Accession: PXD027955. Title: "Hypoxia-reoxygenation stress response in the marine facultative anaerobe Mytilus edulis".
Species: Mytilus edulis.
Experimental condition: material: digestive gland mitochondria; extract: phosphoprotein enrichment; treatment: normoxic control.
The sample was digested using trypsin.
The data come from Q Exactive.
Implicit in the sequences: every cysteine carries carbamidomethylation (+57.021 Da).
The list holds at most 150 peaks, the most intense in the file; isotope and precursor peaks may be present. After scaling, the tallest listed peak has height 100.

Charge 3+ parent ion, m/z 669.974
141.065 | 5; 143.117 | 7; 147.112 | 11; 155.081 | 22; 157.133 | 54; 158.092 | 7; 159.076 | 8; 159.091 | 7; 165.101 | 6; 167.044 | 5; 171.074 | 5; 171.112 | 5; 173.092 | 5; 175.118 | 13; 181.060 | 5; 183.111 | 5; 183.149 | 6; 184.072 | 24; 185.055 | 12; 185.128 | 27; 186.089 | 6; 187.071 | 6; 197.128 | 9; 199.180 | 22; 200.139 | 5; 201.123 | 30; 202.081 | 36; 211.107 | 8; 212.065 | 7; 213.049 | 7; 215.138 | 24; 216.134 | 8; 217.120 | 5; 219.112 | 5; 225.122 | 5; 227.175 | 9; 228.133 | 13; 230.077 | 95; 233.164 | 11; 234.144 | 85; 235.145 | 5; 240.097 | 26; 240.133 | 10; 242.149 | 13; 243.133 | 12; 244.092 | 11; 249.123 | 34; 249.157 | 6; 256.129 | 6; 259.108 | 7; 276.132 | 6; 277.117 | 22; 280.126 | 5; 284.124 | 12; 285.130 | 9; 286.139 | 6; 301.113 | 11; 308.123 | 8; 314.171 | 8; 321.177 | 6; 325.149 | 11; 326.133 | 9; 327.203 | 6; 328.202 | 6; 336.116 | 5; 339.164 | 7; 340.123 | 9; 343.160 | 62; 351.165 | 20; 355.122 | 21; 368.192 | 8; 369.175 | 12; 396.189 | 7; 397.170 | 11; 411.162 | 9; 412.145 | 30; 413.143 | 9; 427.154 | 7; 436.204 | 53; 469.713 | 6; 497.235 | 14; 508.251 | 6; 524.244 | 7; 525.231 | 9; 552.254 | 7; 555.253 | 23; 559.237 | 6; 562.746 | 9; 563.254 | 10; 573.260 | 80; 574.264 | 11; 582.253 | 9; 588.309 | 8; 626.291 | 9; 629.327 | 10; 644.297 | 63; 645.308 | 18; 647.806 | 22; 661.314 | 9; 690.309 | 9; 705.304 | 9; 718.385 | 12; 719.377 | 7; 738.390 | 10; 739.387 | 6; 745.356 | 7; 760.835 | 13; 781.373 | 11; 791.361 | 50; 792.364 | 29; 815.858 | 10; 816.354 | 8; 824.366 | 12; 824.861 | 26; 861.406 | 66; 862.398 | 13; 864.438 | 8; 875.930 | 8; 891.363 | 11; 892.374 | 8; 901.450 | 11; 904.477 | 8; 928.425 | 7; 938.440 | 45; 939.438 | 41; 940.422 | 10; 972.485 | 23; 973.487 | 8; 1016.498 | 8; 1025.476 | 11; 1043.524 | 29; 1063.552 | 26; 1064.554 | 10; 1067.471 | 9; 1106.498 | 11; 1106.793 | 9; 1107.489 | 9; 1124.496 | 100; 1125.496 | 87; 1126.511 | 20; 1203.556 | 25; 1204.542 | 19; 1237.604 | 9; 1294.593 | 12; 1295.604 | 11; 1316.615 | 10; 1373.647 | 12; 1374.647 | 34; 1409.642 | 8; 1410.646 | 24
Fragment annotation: y1+ at 147.11; y2+ at 234.14; y4+ at 436.20; y5+ at 573.26; y6+ at 644.30; y7+ at 791.36; y7++ at 396.19; y8+ at 938.44; y8++ at 469.71; y9+ at 1067.47; y10+ at 1124.50; y10++ at 562.75; y11+ at 1237.60; y12+ at 1294.59; y12++ at 647.81; y13+ at 1409.64; y13++ at 705.30; b2+ at 230.08; b3+ at 343.16; y2-H2O+ at 216.13; y2-NH3+ at 217.12; y5-H2O+ at 555.25; y6-H2O+ at 626.29; y9-H2O++ at 525.23; y10-H2O+ at 1106.50; y14-NH3++ at 760.84; y15-H2O++ at 824.37; y15-NH3++ at 824.86; b2-H2O+ at 212.07; b2-NH3+ at 213.05; b3-H2O+ at 325.15; b3-NH3+ at 326.13; b5-NH3+ at 582.25; a2+ at 202.08; GI-CO internal at 143.12; GE-CO internal at 159.08; GI internal at 171.11; GE internal at 187.07; FA internal at 219.11; GIG internal at 228.13; LQ internal at 242.15; QD internal at 244.09; EF-CO internal at 249.12; EF-H2O internal at 259.11; EF internal at 277.12; DGI internal at 286.14; QDG internal at 301.11; HSD internal at 340.12; AHSD internal at 411.16; HSDS internal at 427.15; y2+ M+1 at 235.15; y5+ M+1 at 574.26; y7+ M+1 at 792.36; y8+ M+1 at 939.44; y10+ M+1 at 1125.50; y12+ M+1 at 1295.60
Peptide call: NDLQQDGIGEFFAHSDSK, probability 99%
Elemental formula: C86H126N24O32
Monoisotopic mass: 2006.8970 Da
Matched intensity: 52%
Bond coverage: 14 of 17
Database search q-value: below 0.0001
Residues the ladder does not order: N1-D2, S15-D16